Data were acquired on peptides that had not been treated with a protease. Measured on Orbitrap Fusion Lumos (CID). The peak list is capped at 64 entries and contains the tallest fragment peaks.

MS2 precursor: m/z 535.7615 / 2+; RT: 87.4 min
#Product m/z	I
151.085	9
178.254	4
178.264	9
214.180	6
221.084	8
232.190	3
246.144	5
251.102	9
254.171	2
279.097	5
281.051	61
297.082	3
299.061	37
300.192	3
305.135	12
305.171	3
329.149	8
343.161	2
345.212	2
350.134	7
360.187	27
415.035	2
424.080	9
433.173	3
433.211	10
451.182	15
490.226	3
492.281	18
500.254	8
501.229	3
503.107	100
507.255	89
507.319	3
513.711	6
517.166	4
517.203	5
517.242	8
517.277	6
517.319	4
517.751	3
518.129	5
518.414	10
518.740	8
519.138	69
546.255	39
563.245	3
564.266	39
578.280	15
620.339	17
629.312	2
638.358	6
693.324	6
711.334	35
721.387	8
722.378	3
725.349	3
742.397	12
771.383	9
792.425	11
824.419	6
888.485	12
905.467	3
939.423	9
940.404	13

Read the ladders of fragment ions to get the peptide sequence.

The 2+ precursor ion, m/z 535.7615, has neutral mass 1069.508 Da.

The y series is read from the C-terminus and starts from water plus a proton (19.018):
y2 246.144: +227.126 = a gap that could be A + R, or L/I + N, or Q + V
y3 360.187: +114.043 = N
y4 507.255: +147.068 = F
y5 620.339: +113.084 = L/I
y6 721.387: +101.048 = T
y7 792.425: +71.038 = A
Final y -> MH+: 278.09 = a gap that could be D + Y, or F + M, or M + M(+15.99)

The b ions, taken from the N-terminus, build up from a proton (1.007):
b2 279.097: +278.090 = a gap that could be D + Y, or F + M, or M + M(+15.99)
b3 350.134: +71.037 = A
b4 451.182: +101.048 = T
b5 564.266: +113.084 = L/I
b6 711.334: +147.068 = F
b8 939.423: +228.089 = a gap that could be M + P, or N + N
Subtracting water and the last b ion from MH+: 113.08 = L/I

b 939.423 plus y 246.144 differs from the neutral mass plus two protons by 114.04 = N

Together the steps give {278.090}ATLFNNL, with each open stretch written as its mass. I and L are not distinguished.

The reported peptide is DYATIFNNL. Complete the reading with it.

278.090: DY, 278.090 by calculation
The whole peptide comes to 1069.508 Da, against 1069.508 measured.

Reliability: near certain, 99%
Assignments:
- y2, 246.144
- a2, 251.102
- b2, 279.097
- y3-NH3, 343.161
- b3, 350.134
- y3, 360.187
- b4-H2O, 433.173
- b4, 451.182
- y4-NH3, 490.226
- y4, 507.255
- b5-H2O, 546.255
- b5, 564.266
- y5, 620.339
- b6-H2O, 693.324
- b6, 711.334
- y6, 721.387
- y7, 792.425
- b8, 939.423